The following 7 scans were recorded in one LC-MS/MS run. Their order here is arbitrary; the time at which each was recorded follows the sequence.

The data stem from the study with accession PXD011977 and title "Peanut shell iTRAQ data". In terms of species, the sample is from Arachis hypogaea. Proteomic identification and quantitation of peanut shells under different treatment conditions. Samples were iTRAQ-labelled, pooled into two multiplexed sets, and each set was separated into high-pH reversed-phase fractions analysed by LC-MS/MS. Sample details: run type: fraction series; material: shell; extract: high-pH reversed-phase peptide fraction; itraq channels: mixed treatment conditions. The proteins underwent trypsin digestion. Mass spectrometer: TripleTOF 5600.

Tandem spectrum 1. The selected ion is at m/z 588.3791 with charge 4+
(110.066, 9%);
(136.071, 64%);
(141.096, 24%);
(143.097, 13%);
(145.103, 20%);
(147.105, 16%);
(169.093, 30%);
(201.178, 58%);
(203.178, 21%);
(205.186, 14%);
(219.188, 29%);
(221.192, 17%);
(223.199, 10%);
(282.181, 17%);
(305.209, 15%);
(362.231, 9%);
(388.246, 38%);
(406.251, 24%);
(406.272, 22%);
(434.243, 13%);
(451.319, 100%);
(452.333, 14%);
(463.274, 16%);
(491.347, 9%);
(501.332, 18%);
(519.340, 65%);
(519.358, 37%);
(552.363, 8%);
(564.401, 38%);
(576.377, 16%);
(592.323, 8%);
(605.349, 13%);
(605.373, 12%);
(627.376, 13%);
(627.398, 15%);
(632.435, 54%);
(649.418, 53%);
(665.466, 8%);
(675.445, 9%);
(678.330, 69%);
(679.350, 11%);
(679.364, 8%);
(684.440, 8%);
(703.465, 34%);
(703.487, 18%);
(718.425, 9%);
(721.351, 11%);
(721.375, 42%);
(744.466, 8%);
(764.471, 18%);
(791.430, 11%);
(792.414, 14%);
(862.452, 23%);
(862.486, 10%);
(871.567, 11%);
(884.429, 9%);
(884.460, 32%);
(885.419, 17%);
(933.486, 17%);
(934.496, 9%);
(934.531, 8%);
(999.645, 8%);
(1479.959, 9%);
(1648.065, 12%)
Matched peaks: 451.319: y1 +K[iTRAQ8plex], 552.363: y2 +T, 649.418: y3 +P, 627.398: y6^2+ +GK[iTRAQ8plex]D, 1479.959: y8 +LI, 519.340: b2 +[iTRAQ8plex]-TI, 632.435: b3 +I, 703.465: b4 +A, 871.567: b6 +PA, 501.332: b2-H2O, 491.347: a2, 282.181: int IAP
Likeliest peptide: [iTRAQ8plex]-TIIAPALIGK[iTRAQ8plex]DPTK[iTRAQ8plex] 0.99
RT: 21.3 min

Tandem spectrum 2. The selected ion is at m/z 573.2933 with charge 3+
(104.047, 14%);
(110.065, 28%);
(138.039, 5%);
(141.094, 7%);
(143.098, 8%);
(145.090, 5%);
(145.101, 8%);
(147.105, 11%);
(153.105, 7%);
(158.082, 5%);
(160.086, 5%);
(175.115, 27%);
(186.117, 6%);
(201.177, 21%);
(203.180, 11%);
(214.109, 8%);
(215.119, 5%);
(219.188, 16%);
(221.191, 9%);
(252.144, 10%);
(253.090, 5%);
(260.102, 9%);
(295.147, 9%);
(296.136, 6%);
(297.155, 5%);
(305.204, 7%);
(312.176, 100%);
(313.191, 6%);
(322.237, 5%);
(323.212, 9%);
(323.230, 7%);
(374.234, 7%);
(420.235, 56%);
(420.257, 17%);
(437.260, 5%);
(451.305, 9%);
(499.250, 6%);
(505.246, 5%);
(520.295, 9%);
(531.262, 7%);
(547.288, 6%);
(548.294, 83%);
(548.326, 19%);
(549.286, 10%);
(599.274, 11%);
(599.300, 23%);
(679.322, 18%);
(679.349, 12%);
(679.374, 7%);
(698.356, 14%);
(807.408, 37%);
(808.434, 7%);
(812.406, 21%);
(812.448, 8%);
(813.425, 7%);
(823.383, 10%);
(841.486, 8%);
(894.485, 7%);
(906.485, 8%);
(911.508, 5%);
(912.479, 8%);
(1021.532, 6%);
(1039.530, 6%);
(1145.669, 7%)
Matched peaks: 312.176: y2 +HR, 214.109: y3^2+ +D, 599.300: y5 +TA, 698.356: y6 +V, 812.406: y7 +N, 1039.530: y9 +QV, 420.235: b1 +[iTRAQ8plex]-N[Deamidated], 548.294: b2 +Q, 679.349: b3 +M, 807.408: b4 +Q, 295.147: y2-NH3, 1021.532: y9-H2O, 531.262: b2-NH3, 520.295: a2, 313.191: int VNV
Likeliest peptide: [iTRAQ8plex]-N[Deamidated]QMQVNVTADHR 0.98
RT: 6.8 min

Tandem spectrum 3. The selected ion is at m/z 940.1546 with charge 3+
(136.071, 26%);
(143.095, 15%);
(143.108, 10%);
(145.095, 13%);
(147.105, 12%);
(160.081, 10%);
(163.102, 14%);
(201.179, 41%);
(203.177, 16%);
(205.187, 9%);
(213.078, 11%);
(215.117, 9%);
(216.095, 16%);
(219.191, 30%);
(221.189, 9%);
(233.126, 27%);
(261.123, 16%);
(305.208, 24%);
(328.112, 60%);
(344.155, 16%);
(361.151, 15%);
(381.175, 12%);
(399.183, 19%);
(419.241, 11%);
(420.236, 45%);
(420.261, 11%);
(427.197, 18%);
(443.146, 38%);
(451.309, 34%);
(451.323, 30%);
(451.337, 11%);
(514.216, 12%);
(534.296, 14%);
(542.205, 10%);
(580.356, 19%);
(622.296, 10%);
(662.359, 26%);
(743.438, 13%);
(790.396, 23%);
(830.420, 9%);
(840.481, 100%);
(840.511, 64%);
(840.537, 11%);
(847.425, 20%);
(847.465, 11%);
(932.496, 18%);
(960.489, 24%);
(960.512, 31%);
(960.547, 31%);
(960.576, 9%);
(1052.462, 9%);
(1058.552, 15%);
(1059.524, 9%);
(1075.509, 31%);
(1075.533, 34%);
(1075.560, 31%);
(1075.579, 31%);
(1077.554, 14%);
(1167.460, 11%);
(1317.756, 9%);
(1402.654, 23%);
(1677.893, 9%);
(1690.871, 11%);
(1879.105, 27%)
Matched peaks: 451.323: y1 +K[iTRAQ8plex], 580.356: y2 +E, 743.438: y3 +Y, 840.481: y4 +P, 534.296: y6^2+ +QV, 420.236: b1 +[iTRAQ8plex]-N[Deamidated], 790.396: b4 +NQQ, 847.425: b5 +G, 960.512: b6 +I, 1075.533: b7 +D, 1402.654: b10 +PDD, 443.146: int DPDD
Likeliest peptide: [iTRAQ8plex]-N[Deamidated]NQQGIDPDDVYSQVPYEK[iTRAQ8plex] 0.90
RT: 23.9 min

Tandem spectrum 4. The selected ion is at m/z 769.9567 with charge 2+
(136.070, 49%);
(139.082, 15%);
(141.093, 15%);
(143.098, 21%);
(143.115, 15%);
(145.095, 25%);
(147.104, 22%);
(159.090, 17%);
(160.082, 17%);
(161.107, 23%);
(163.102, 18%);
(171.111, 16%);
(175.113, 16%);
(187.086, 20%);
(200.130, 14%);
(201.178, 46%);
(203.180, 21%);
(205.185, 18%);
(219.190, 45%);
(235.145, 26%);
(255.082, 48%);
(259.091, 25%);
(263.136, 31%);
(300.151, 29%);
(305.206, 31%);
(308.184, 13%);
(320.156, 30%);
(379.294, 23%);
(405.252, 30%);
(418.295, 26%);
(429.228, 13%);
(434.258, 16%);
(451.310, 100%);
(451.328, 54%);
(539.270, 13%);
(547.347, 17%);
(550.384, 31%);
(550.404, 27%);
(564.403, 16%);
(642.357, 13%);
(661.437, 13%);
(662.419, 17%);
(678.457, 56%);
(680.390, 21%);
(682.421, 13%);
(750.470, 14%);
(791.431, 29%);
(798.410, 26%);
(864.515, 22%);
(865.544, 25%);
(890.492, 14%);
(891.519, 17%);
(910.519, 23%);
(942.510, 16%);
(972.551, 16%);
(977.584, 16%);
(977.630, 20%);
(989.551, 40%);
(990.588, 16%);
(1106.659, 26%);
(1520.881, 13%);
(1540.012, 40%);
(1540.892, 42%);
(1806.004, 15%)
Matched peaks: 451.310: y1 +K[iTRAQ8plex], 550.384: y2 +V, 678.457: y3 +Q, 864.515: y4 +W, 977.584: y5 +L, 1106.659: y6 +E, 263.136: b2 +YV, 320.156: b3 +G, 235.145: a2, 300.151: int GIE, 159.090: W immonium
Likeliest peptide: YVGIELWQVK[iTRAQ8plex] 0.99
RT: 34.3 min

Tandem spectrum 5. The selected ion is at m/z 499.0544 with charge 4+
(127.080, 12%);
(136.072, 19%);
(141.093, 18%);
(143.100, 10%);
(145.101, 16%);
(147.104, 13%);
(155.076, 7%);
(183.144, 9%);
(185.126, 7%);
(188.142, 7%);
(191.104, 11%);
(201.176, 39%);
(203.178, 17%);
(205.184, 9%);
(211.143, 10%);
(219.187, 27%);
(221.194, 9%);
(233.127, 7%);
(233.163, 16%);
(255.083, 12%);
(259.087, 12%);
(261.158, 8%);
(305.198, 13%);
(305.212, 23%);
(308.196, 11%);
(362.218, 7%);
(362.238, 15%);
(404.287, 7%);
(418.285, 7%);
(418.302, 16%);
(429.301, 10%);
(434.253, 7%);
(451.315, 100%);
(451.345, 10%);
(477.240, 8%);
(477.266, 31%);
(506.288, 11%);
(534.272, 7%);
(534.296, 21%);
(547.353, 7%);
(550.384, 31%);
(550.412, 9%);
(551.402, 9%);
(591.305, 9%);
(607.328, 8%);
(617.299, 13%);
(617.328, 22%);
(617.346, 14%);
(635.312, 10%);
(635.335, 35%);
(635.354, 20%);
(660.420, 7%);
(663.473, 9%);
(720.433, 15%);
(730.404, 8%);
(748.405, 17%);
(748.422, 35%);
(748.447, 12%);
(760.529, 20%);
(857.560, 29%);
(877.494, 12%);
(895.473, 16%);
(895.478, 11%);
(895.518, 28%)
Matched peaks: 451.315: y1 +K[iTRAQ8plex], 550.384: y2 +V, 663.473: y3 +L, 760.529: y4 +P, 857.560: y5 +P, 362.238: b1 +[iTRAQ8plex]-G, 477.266: b2 +N[Deamidated], 534.272: b3 +G, 635.335: b4 +T, 748.422: b5 +I, 895.478: b6 +F, 617.328: b4-H2O, 730.404: b5-H2O, 506.288: a3, 308.196: int PPL, 305.212: intact tag
Likeliest peptide: [iTRAQ8plex]-GN[Deamidated]GTIFLAGPPLVK[iTRAQ8plex] 0.98
RT: 34.2 min

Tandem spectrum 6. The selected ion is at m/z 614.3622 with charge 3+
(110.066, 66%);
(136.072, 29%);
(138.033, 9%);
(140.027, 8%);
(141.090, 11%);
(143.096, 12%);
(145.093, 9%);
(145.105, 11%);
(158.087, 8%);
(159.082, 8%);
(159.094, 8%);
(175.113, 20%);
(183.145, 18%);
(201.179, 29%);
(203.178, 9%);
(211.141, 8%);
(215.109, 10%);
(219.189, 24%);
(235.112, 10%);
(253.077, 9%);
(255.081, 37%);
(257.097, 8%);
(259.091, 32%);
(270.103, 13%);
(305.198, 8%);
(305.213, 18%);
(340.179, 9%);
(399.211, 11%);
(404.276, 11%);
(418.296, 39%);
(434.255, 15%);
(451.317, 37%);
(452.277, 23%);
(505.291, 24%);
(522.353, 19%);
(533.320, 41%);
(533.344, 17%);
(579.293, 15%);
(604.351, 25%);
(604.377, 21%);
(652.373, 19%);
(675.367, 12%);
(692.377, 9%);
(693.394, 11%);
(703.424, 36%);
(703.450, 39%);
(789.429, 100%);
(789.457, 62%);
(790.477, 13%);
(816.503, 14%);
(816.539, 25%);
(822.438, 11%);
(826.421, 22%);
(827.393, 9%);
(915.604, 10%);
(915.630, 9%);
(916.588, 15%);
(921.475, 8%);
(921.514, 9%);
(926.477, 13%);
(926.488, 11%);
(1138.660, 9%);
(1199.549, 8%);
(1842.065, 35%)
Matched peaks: 579.293: y5, 692.377: y6 +L, 789.429: y7 +P, 926.488: y8 +H, 418.296: b1 +[iTRAQ8plex]-I, 533.320: b2 +N[Deamidated], 604.351: b3 +A, 703.424: b4 +V, 816.503: b5 +I, 305.213: intact tag
Likeliest peptide: [iTRAQ8plex]-IN[Deamidated]AVIVHPLEFAGR 0.99
RT: 29.1 min

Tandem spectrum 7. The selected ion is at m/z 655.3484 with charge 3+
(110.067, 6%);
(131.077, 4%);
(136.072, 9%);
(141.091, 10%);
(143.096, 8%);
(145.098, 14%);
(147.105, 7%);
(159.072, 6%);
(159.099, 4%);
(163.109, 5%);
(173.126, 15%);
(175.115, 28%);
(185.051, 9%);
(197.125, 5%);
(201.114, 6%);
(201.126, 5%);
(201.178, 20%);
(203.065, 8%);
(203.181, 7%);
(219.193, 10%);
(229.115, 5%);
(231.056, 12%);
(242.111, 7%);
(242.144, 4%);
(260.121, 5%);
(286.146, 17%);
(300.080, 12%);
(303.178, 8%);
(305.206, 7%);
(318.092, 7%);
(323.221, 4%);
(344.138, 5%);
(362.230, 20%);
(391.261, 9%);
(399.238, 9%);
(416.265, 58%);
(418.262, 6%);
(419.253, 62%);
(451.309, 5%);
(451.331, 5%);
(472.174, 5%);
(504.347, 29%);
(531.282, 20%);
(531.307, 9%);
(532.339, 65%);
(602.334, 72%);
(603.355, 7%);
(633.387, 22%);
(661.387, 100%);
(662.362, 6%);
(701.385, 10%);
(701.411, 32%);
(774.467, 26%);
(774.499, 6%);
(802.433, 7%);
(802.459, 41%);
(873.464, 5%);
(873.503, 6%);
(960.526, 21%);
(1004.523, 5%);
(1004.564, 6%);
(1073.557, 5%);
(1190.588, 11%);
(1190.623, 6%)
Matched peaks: 303.178: y2 +QR, 416.265: y3 +L, 531.282: y4 +D, 602.334: y5 +A, 701.385: y6 +V, 802.433: y7 +T, 873.464: y8 +A, 960.526: y9 +S, 1190.588: y11 +N[Deamidated]D, 362.230: b1 +[iTRAQ8plex]-G, 419.253: b2 +G, 532.339: b3 +I, 661.387: b4 +E, 774.467: b5 +L, 1004.523: b7 +N[Deamidated]D, 286.146: y2-NH3, 399.238: y3-NH3, 1073.557: b8-H2O, 391.261: a2, 504.347: a3, 633.387: a4, 201.126: int TV, 203.065: int DS, 300.080: int N[Deamidated]DS-H2O, 318.092: int N[Deamidated]DS
Likeliest peptide: [iTRAQ8plex]-GGIELN[Deamidated]DSATVADLQR 0.95
RT: 23.6 min